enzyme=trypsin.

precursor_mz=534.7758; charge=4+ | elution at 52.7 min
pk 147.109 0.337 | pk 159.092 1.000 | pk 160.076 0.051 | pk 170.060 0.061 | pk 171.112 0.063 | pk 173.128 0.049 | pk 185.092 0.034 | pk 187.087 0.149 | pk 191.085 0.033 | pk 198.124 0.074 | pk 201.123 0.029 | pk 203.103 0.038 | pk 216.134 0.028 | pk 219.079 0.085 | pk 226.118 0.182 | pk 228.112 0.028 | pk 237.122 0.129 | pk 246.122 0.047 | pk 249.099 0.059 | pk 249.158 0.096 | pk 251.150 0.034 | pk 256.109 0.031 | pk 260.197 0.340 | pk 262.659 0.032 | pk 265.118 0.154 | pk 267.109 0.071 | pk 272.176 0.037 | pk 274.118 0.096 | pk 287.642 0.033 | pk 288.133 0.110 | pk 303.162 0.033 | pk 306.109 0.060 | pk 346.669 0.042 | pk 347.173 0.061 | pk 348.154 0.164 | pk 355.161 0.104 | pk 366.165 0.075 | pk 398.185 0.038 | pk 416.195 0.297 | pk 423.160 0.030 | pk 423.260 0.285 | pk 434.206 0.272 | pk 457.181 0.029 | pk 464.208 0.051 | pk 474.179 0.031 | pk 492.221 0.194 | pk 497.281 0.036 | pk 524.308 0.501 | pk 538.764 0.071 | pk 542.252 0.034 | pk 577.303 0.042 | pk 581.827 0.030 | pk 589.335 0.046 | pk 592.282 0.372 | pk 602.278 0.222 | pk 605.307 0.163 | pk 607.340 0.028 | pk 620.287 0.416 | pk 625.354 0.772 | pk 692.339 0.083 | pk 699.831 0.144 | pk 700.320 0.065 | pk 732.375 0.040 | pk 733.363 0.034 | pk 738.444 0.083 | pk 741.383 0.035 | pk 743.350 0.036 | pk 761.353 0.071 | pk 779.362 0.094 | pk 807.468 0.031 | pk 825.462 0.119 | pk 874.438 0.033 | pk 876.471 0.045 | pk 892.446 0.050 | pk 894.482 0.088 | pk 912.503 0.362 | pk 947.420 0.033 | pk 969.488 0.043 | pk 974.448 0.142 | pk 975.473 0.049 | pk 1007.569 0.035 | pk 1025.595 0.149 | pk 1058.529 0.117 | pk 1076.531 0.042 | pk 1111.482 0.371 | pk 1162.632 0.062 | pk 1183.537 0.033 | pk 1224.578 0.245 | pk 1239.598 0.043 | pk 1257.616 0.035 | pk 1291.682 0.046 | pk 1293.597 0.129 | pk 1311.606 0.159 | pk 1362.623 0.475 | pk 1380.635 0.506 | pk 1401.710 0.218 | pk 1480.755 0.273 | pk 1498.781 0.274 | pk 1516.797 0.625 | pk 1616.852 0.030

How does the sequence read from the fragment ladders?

The precursor at m/z 534.7758, charge 4+, has a neutral mass of 2135.074 Da.

Beginning at water plus a proton (19.018), read the y ions from the C-terminus:
y2 260.197: +241.179 = a gap, perhaps K + L/I
y3 423.260: +163.063 = Y
y4 524.308: +101.048 = T
y5 625.354: +101.046 = T
y6 738.444: +113.090 = L/I
y7 825.462: +87.018 = S
y8 912.503: +87.041 = S
y9 1025.595: +113.092 = L/I
y11 1291.682: +266.087 = a gap, perhaps E + H
y13 1516.797: +225.115 = a gap, perhaps P + Q
From the end of the y ladder to the whole peptide (MH+): 619.28 = a gap, not read here

b series, N-terminal residue first, counted from a proton (1.007):
b2 216.134: +215.127 = a gap, perhaps K + S
b3 347.173: +131.039 = M
b4 434.206: +87.033 = S
b5 620.287: +186.081 = W
b? 974.448: +354.161 = a gap, not read here
b? 1224.578: +250.130 = a gap, perhaps H + L/I
b? 1311.606: +87.028 = S

b 974.448 plus y 1291.682 differs from the neutral mass plus two protons by 129.04 = E
b 974.448 plus y 1025.595 differs from the neutral mass plus two protons by 137.05 = H

These steps get as far as (215.127 Da)MSW(225.115 Da)EHLSSLTTY(241.179 Da), leaving the gaps open. I and L are not distinguished.

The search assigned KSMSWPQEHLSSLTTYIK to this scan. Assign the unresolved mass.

- KS: calculated 215.127, observed 215.127
- PQ: calculated 225.111, observed 225.115
- IK: calculated 241.179, observed 241.179
The peptide's calculated mass is 2135.072 Da.

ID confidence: 99%
Fragment assignments: 159.09 (imm W), 173.13 (internal LS-CO), 185.09 (internal TT-H2O), 191.09 (internal SM-CO), 198.12 (b2-H2O), 201.12 (internal LS), 203.10 (internal TT), 216.13 (b2), 219.08 (internal SM), 226.12 (internal PQ), 237.12 (internal TY-CO), 246.12 (internal SW-CO), 249.10 (internal EH-H2O), 251.15 (internal HL), 256.11 (internal SW-H2O), 260.20 (y2), 262.66 (y4 2+), 265.12 (internal TY), 267.11 (internal EH), 274.12 (internal SW), 306.11 (internal SMS), 347.17 (b3), 348.15 (internal TTY-H2O), 355.16 (internal PQE), 366.17 (internal TTY), 416.20 (b4-H2O), 423.26 (y3), 434.21 (b4), 492.22 (internal PQEH), 524.31 (y4), 581.83 (y10 2+), 602.28 (b5-H2O), 605.31 (internal PQEHL), 607.34 (y5-H2O), 620.29 (b5), 625.35 (y5), 692.34 (internal PQEHLS), 699.83 (b12 2+), 700.32 (b6-NH3), 738.44 (y6), 807.47 (y7-H2O), 825.46 (y7), 894.48 (y8-H2O), 912.50 (y8), 974.45 (b8), 1007.57 (y9-H2O), 1025.60 (y9), 1111.48 (b9), 1162.63 (y10), 1224.58 (b10), 1291.68 (y11), 1293.60 (b11-H2O), 1311.61 (b11), 1380.64 (b12-H2O), 1498.78 (y13-H2O), 1516.80 (y13)